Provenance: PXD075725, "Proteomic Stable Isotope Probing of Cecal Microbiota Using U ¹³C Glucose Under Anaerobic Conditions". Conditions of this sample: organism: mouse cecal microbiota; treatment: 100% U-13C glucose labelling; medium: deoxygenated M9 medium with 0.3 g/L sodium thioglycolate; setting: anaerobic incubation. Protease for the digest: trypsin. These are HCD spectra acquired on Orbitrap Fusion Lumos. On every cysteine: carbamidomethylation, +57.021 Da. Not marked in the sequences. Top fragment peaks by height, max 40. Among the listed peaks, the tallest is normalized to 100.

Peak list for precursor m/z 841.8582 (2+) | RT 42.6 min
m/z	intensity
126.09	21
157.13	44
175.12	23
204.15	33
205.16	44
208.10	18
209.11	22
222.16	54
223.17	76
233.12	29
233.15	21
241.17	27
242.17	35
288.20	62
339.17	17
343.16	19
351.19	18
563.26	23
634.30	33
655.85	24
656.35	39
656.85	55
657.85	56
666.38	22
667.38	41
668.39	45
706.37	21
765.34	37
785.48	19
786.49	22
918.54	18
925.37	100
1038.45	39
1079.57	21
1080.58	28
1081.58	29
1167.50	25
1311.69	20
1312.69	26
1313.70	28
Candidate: ALGGGCEICMACDIR (99%)
Modifications: only the fixed ones
Monoisotopic mass: 1681.7045 Da
Precursor mass error: -1.5 ppm
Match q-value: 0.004
Neutral mass: 1681.702 Da
Peak identities: 925.37 y_7; 288.20 y_2; 157.13 a_2; 1038.45 y_8; 765.34 y_6; 634.30 y_5; 1167.50 y_9; 563.26 y_4; 175.12 y_1